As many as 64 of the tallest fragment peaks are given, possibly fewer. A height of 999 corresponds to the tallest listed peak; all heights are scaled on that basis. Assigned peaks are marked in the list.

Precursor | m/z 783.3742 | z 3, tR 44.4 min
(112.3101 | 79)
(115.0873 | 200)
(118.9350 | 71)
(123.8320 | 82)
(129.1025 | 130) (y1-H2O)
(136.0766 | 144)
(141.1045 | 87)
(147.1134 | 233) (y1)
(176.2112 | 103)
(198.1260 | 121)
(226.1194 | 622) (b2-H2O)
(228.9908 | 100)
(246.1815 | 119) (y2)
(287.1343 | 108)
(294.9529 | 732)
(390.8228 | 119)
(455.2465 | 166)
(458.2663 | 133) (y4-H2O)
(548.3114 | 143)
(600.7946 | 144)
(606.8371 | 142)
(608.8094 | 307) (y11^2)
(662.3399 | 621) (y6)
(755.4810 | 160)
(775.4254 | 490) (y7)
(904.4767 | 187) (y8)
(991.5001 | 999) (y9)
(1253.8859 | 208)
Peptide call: DKGGIN[Deamidated]LTATC[Carbamidomethyl]PQSELDAETVK, likely or DKGGINLTATC[Carbamidomethyl]PQSELDAETVK via the M+1 peak, long shot
The extra dalton could be deamidation or an isotope peak.
Protein's organism: Homo sapiens
Measured neutral mass: 2347.101 Da

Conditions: Species: Homo sapiens. Digestion of the proteins employed trypsin. Fragmentation by HCD.